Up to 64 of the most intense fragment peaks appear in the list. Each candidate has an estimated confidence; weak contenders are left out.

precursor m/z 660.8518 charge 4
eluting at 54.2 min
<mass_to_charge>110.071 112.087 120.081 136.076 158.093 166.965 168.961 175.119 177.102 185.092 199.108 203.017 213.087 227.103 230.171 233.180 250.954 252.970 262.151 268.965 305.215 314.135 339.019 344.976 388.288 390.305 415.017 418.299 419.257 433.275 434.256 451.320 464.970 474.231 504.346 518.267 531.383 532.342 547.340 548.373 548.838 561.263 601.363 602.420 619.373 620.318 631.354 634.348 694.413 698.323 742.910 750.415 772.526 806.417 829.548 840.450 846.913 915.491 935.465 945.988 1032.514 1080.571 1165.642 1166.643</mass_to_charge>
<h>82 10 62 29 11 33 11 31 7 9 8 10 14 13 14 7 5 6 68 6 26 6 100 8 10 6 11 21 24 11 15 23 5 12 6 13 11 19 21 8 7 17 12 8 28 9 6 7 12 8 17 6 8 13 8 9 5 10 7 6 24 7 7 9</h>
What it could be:
#1 (tmtpro)-NLSMPDLENRLIELHSPDSR | 99%
Molecular formula: C106[13C]7H187N31[15N]2O37S | Theoretical neutral mass: 2639.3662 Da | Precursor mass error: +4.5 ppm | Intensity explained: 37% | Cleavages seen: 10 of 19 | Organism: Homo sapiens | Order taken from the database: P5-E13, P17-D18
Peak annotations:
* 110.07 = immonium H
* 262.15 = y2
* 175.12 = y1
* 619.37 = b3
* 305.22 = intact tag
* 419.26 = b1
* 532.34 = b2
* 561.26 = y5
* 518.27 = y9-H2O(2+)
* 601.36 = b3-H2O
* 474.23 = y4
* 158.09 = y1-NH3
* 915.49 = b13(2+)
* 112.09 = immonium R-NH3
* 698.32 = y6
* 750.42 = b4
* 945.99 = y16(2+)
* 504.35 = a2

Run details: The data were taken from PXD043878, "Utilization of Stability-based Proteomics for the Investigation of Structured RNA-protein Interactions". Sampled organism(s): Homo sapiens. Conditions of this sample: strain: LNCaP; material: nuclear lysate. Protease: trypsin. Note that the data were acquired on Orbitrap Exploris 480 with HCD fragmentation.